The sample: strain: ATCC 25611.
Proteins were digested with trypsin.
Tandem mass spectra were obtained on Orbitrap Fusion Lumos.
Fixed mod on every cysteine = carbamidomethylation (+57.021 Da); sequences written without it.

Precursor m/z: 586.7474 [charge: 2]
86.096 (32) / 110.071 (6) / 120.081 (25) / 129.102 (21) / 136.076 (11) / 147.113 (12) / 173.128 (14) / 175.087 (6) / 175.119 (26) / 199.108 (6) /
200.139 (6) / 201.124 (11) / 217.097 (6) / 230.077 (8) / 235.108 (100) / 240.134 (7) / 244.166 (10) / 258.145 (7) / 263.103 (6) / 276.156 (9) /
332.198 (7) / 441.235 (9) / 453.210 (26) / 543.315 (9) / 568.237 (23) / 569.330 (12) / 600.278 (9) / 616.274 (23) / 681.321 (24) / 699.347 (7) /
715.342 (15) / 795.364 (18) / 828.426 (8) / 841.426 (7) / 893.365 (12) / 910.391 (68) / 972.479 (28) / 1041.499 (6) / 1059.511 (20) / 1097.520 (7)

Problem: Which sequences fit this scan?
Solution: DFDNLDYDR (99%)

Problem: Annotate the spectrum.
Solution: 175.119 [y1] | 453.210 [y3] | 568.237 [y4] | 681.321 [y5] | 795.364 [y6] | 910.391 [y7] | 263.103 [b2] | 893.365 [y7-NH3] | 235.108 [a2] | 230.077 [internal DN] | 86.096 [L/I immonium] | 120.081 [F immonium] | 136.076 [Y immonium]

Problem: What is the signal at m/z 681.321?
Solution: Assignment for m/z 681.321: y5, i.e. the last 5 residues (LDYDR), charge 1+.